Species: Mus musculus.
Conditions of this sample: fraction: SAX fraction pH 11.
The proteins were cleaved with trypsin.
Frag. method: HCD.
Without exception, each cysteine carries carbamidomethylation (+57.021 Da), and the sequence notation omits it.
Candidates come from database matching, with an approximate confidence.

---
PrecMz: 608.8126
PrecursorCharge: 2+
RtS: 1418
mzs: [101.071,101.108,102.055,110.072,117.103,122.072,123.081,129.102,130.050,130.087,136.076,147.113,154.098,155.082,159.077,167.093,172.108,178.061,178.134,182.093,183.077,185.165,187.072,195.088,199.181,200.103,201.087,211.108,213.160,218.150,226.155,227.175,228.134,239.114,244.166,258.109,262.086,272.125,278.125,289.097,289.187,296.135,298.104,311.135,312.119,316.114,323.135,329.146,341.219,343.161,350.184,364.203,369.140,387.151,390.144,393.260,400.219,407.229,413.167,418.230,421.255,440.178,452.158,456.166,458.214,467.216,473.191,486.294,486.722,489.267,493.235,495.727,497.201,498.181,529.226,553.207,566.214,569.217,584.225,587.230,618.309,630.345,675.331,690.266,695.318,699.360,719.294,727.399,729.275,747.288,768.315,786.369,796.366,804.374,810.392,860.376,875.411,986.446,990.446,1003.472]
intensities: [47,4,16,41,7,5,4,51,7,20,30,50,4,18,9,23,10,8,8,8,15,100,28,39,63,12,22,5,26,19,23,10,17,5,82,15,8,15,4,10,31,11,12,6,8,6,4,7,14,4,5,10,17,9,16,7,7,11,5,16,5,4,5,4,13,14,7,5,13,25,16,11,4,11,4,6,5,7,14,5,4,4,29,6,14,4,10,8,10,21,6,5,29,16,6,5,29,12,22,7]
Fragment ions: 147.113 (y1+ +K) | 244.166 (y2+ +P) | 407.229 (y3+ +Y) | 695.318 (y5+ +CQ) | 796.366 (y6+ +T) | 467.216 (y7++ +H) | 990.446 (y8+ +G) | 495.727 (y8++) | 227.175 (b2+ +LI) | 421.255 (b4+ +GH) | 810.392 (b7+ +TCQ) | 129.102 (y1-H2O+) | 130.087 (y1-NH3+) | 226.155 (y2-H2O+) | 458.214 (y7-H2O++) | 486.722 (y8-H2O++) | 199.181 (a2+) | 393.260 (a4+) | 278.125 (int. GHT-H2O) | 296.135 (int. GHT) | 390.144 (int. TCQ) | 452.158 (int. CQY) | 456.166 (int. GHTC) | 553.207 (int. TCQY) | 101.071 (Imm-Q) | 101.108 (Imm-K) | 110.072 (Imm-H) | 136.076 (Imm-Y)
Interpretation: LIGHTCQYPK
Assignment confidence: 95%
Mods: only the fixed ones
Formula: C54H85N15O15S
Species: Mus musculus
Observed mass: 1215.611 Da
Order not fixed by the main ion series: C6-Q7